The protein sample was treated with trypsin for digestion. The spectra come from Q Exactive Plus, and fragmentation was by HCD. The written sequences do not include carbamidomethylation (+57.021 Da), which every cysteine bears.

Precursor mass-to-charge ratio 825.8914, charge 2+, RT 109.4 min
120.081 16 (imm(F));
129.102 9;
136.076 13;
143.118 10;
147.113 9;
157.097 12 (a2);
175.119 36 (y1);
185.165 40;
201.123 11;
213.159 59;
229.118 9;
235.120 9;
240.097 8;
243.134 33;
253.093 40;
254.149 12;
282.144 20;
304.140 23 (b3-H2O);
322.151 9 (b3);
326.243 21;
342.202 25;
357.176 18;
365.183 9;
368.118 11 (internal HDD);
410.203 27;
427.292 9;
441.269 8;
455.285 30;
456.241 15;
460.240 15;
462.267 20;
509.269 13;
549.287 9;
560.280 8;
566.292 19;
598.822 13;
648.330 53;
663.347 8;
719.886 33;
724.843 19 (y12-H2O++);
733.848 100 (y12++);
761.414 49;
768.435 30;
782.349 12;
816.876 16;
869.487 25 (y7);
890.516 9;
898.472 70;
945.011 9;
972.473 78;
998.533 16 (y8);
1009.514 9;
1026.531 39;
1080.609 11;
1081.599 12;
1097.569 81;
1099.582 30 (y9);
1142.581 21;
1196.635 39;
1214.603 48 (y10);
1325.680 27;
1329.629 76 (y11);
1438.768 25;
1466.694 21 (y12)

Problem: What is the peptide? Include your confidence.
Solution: SPHDDTESFTVFLR [almost certain, 99%]
Likely also present: LVLEVAQHLGESTVR/2 at m/z 825.96, with b2 213.159, b3 326.243, b4 455.285, y4 462.267, y6 648.330, y7 761.414, y8 898.472, y9 1026.531, y10 1097.569, y11 1196.635, y12 1325.680, y13 1438.768